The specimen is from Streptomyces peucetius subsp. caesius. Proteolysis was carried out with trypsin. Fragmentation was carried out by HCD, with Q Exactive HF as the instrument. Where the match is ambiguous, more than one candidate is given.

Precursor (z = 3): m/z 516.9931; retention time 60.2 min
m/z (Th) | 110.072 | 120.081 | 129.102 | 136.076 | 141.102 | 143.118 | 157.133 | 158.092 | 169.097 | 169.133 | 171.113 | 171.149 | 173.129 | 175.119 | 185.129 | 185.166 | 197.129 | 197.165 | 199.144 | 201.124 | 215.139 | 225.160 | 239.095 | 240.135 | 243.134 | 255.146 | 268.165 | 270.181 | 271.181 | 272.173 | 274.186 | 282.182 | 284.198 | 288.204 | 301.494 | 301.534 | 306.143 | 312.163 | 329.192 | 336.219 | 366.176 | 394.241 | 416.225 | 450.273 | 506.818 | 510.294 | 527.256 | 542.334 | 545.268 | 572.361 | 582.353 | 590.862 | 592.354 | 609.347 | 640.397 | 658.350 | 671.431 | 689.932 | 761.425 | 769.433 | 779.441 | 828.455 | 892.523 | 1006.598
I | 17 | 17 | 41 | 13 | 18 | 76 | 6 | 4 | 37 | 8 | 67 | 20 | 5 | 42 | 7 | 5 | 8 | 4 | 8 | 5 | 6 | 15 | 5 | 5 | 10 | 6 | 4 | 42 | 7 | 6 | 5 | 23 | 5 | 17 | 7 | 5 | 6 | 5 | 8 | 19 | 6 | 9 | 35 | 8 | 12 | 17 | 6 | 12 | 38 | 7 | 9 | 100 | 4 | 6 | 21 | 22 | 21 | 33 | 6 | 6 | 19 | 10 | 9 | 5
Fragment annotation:
141.102	int PA-CO
143.118	a2
157.133	int AL-CO
158.092	y1-NH3
169.097	int PA
169.133	int VP-CO
171.113	b2
171.149	int VV-CO
175.119	y1
185.129	int AL
197.129	int VP
199.144	int VV
268.165	int VPA
270.181	b3
282.182	int PAL
336.219	y6++
450.273	y8++
506.818	y9++
510.294	int PALLD
542.334	y10++
572.361	y5
582.353	y11-NH3++
590.862	y11++
640.397	y12++
671.431	y6
689.932	y13++
769.433	y7-NH3
Rank 1: AVVVPALLDVAGLRR (high)
Mods: none | Calculated monoisotopic mass: 1547.9511 Da | Precursor mass error: +4.1 ppm | Share of listed intensity explained: 61% | Bond coverage: 9 of 14 | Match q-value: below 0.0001 | Observed mass: 1547.957 Da | Stretches of unproven order: A1-V2, L8-D9, A11-R14